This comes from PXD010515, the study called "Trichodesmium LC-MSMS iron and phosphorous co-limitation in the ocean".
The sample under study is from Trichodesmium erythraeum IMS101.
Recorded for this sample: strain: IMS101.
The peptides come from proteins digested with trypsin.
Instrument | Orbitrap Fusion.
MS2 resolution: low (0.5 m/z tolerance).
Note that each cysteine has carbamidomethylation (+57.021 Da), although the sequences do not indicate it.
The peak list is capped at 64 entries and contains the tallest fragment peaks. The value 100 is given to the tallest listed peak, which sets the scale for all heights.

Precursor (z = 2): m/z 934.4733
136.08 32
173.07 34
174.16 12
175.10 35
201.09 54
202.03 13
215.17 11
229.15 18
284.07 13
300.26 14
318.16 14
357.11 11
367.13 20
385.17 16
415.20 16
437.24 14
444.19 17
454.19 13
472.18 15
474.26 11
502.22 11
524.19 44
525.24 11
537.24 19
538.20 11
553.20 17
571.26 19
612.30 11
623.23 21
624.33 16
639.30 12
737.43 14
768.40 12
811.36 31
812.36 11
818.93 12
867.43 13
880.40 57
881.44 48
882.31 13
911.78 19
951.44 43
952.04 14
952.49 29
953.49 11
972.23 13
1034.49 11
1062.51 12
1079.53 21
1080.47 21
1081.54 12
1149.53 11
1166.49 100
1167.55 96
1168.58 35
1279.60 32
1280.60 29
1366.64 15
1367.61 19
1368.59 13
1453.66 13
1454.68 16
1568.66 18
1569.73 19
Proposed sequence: SLVDSSISQAGSLVSFDR - 99%
PTMs: none | Chemical formula: C79H130N22O30 | Calculated mass: 1866.9323 Da | Cleavages seen: 13 of 17 | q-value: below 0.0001 | Protein's organism: Trichodesmium erythraeum
Ion assignments: 173.07: a2, 175.10: y1, 201.09: b2, 300.26: b3, 415.20: b4, 437.24: y3, 474.26: a5, 502.22: b5, 524.19: y4, 525.24: y4 iso1, 571.26: b6-H2O, 623.23: y5, 880.40: y8, 951.44: y9, 1062.51: y10-NH3, 1079.53: y10, 1149.53: y11-NH3, 1166.49: y11, 1279.60: y12, 1280.60: y12 iso1, 1366.64: y13, 1453.66: y14, 1568.66: y15, 1569.73: y15 iso1